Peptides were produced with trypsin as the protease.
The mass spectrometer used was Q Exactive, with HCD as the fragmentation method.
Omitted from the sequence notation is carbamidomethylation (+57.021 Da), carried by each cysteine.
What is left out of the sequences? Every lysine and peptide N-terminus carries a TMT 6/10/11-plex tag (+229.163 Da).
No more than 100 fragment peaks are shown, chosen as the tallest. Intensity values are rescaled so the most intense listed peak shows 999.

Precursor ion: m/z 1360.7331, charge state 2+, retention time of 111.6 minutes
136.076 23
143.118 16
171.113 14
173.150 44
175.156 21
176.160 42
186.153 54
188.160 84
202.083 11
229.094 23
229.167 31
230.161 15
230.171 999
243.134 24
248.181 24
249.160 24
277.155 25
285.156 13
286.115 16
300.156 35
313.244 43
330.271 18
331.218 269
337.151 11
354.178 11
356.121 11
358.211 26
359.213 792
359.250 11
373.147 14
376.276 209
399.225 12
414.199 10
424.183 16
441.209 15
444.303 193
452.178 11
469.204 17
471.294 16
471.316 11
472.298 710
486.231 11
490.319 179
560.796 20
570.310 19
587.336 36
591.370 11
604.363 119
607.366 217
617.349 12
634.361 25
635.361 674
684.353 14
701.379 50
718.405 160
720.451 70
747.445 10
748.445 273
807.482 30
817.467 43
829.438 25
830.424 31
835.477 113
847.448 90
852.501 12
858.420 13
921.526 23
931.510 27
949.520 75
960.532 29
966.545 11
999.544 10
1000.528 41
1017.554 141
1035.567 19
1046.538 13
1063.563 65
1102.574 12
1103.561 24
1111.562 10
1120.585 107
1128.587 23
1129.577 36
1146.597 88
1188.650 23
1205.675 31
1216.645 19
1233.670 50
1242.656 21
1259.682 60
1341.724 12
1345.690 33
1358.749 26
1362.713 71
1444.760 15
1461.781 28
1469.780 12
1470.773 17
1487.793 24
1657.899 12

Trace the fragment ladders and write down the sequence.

Precursor record: m/z 1360.7331 | charge 2+ | neutral mass 2719.452 Da.

y series, read from the C-terminus, starting from water plus a proton (19.018):
y1 376.276: +357.258 = K(+229.16)
y2 490.319: +114.043 = N
y3 604.363: +114.044 = N
y4 718.405: +114.042 = N
y5 847.448: +129.043 = E
y6 960.532: +113.084 = L/I
y7 1017.554: +57.022 = G
y8 1146.597: +129.043 = E
y9 1259.682: +113.085 = L/I
y10 1358.749: +99.067 = V
y11 1487.793: +129.044 = E
y13 1657.899: +170.106 = a gap that could be A + V, or G + L/I
Spacing between the final y ion and MH+: 1062.56 = an unread stretch

In the b series, reading runs from the N-terminus and begins at a proton (1.007):
b1 359.213: +358.206 = E with the terminal +229.16
b2 472.298: +113.085 = L/I
b3 635.361: +163.063 = Y
b4 748.445: +113.084 = L/I
b5 835.477: +87.032 = S
b6 949.520: +114.043 = N
b7 1063.563: +114.043 = N
b8 1120.585: +57.022 = G
b9 1233.670: +113.085 = L/I
b10 1362.713: +129.043 = E
b11 1461.781: +99.068 = V

Match = ELYLSNNGIEVIEGLENNNK, mass (calc.) = 2719.443 Da. The steps do not tell L from I, so the letters chosen there are not shown by the ladders.

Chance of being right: 99%
Interpreted peaks: y1 = 376.28, y2 = 490.32, y3 = 604.36, y4 = 718.41, y5 = 847.45, y6 = 960.53, y7 = 1017.55, y8 = 1146.60, y9 = 1259.68, y10 = 1358.75, y11 = 1487.79, y13 = 1657.90, b1 = 359.21, b2 = 472.30, b3 = 635.36, b4 = 748.45, b5 = 835.48, b6 = 949.52, b7 = 1063.56, b8 = 1120.59, b9 = 1233.67, b10 = 1362.71, b11 = 1461.78, y1-NH3 = 359.25, y3-NH3 = 587.34, y4-NH3 = 701.38, y5-NH3 = 830.42, y7-H2O = 999.54, y7-NH3 = 1000.53, y8-H2O = 1128.59, y8-NH3 = 1129.58, y9-NH3 = 1242.66, y10-NH3 = 1341.72, y11-H2O = 1469.78, y11-NH3 = 1470.77, b3-H2O = 617.35, b5-H2O = 817.47, b6-H2O = 931.51, b7-NH3 = 1046.54, b8-H2O = 1102.57, b8-NH3 = 1103.56, b9-NH3 = 1216.65, b10-NH3 = 1345.69, b11-NH3 = 1444.76, a1 = 331.22, a2 = 444.30, a3 = 607.37, a4 = 720.45, a5 = 807.48, a6 = 921.53, a7 = 1035.57, a9 = 1205.68, internal GI-CO = 143.12, internal GI = 171.11, internal SN = 202.08, internal NN = 229.09, internal IE = 243.13, internal LY-CO = 249.16, internal LY = 277.16, internal NGI = 285.16, internal NNG = 286.12, internal GIE = 300.16, internal SNNG = 373.15, internal GIEV = 399.23, internal NGIE = 414.20, immonium Y = 136.08, whole tag = 230.17